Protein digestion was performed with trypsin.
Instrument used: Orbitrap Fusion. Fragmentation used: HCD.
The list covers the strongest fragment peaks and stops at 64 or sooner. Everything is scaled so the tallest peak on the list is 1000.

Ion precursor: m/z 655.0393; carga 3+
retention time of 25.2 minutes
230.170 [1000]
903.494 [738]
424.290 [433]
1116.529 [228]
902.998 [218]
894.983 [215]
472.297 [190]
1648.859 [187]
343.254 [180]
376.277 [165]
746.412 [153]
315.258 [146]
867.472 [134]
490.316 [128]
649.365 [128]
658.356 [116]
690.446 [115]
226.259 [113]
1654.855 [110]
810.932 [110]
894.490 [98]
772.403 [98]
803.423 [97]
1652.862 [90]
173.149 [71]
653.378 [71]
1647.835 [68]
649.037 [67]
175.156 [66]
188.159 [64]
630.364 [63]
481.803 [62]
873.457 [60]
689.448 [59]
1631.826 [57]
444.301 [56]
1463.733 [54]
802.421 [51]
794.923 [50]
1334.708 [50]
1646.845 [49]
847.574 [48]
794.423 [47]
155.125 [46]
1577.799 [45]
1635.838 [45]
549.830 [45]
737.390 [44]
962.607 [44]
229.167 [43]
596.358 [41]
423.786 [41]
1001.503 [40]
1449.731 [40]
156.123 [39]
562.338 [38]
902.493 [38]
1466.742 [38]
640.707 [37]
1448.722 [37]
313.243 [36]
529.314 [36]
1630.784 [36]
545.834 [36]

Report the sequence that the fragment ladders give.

For the precursor at m/z 655.0393 in charge state 3+, the neutral mass is 1962.096 Da.

Here is the y series, read from the C-terminus and starting from water plus a proton (19.018):
y1 376.277: +357.259 = K(+229.16)
y2 490.316: +114.039 = N
y3 847.574: +357.258 = K(+229.16)
y4 962.607: +115.033 = D
From the last y ion up to MH+: 1000.50 = residues not identified by this step

Starting from a proton (1.007), the b series reads from the N-terminus:
b1 343.254: +342.247 = L/I with the terminal +229.16
b2 472.297: +129.043 = E
b3 529.314: +57.017 = G
b4 658.356: +129.042 = E
b5 772.403: +114.047 = N
b6 873.457: +101.054 = T
b7 1001.503: +128.046 = Q
b8 1116.529: +115.026 = D
Beyond the last b ion, up to the whole peptide (MH+, less water): 828.56 = residues not identified by this step

The matched peptide reads (tmt)-LEGENTQDK(tmt)NK(tmt) and has a calculated mass of 1962.099 Da. The mass differences alone cannot distinguish L from I.

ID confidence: 99%
Ions assigned: tag ion 230.170 | a1 315.258 | b1 343.254 | y1 376.277 | y3²⁺ 424.290 | a2 444.301 | b2 472.297 | y4²⁺ 481.803 | y2 490.316 | b3 529.314 | y5²⁺ 545.834 | y6²⁺ 596.358 | a4 630.364 | p-H2O³⁺ 649.037 | p-NH3³⁺ 649.365 | y7²⁺ 653.378 | b4 658.356 | b9²⁺ 737.390 | y9²⁺ 746.412 | b5 772.403 | b10²⁺ 794.423 | b10²⁺ M+1 794.923 | y10-NH3²⁺ 802.421 | y10²⁺ 810.932 | y3 847.574 | b6 873.457 | y4 962.607 | b7 1001.503 | b8 1116.529